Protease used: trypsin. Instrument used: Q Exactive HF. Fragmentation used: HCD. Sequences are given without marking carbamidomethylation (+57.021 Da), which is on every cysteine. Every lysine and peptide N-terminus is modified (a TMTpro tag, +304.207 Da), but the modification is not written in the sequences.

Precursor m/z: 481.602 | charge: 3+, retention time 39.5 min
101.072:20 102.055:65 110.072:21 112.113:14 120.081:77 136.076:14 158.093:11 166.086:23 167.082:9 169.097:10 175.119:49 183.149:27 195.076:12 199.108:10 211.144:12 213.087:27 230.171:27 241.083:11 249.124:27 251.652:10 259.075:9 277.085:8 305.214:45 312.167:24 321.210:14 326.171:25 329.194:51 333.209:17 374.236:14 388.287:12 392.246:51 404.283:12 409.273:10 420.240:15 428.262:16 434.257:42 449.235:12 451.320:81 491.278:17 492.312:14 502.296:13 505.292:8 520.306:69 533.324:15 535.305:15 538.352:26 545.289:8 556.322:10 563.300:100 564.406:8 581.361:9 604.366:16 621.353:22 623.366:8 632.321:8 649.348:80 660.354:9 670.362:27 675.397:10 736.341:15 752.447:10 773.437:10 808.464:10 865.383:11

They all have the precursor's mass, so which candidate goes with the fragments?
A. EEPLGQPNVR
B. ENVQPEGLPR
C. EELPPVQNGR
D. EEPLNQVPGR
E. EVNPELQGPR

Option D. Matched b and y fragment ions: 6 for A, 2 for B, 5 for C, 9 for D and 4 for E.

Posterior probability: 99%
Identified fragments:
- 175.119: y1
- 329.194: y3
- 428.262: y4
- 556.322: y5
- 670.362: y6
- 434.257: b1
- 563.300: b2
- 660.354: b3
- 773.437: b4
- 158.093: y1-NH3
- 312.167: y3-NH3
- 545.289: b2-H2O
- 535.305: a2
- 101.072: imm. Q
- 102.055: imm. E
- 305.214: intact tag